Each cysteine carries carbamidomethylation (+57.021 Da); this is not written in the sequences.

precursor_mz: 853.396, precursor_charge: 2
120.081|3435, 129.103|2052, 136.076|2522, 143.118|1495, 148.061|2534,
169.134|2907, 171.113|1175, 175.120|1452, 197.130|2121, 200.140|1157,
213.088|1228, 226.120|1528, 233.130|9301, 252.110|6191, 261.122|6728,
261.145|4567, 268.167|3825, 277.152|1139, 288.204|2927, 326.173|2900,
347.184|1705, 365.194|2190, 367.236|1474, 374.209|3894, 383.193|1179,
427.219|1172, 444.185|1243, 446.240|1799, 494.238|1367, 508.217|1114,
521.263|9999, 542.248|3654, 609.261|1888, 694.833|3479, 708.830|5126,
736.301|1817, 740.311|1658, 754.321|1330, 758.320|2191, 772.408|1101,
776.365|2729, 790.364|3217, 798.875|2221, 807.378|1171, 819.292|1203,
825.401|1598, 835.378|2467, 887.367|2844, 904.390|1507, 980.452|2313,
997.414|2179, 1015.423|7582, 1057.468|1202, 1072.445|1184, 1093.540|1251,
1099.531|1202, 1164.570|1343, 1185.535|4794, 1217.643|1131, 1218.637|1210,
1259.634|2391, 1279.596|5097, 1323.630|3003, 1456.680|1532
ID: GIPVETDSEEQPYLE, high
Chemical formula: C74H112N16O30; Bonds covered: 7 of 14; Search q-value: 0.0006; Protein match: Caspase-8 (CASP8, Q14790); Taxon: Homo sapiens; Measured neutral mass: 1704.777 Da; Order not shown by the fragments: G1-I2, E5-E10, P12-Y13
Fragment assignments:
  148.061 y1
  261.145 y2
  521.263 y4
  171.113 b2
  268.167 b3
  367.236 b4
  1057.468 b10
  1185.535 b11
  143.118 a2
  326.173 int. PVE
  374.209 int. PYL
  427.219 int. PVET
  542.248 int. PVETD
  136.076 Imm-Y

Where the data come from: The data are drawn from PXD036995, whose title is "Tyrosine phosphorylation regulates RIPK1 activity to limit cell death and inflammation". Sample species: Homo sapiens. Experimental condition: strain: HEK293T; material: cells; genotype: overexpression of Flag-tagged human RIPK1; treatment: anti-Flag pull-down of Flag-RIPK1; extract: anti-Flag immunoprecipitate, in-gel tryptic digest. Protease used: trypsin. The mass spectrometer used was Orbitrap Fusion, with HCD as the fragmentation method.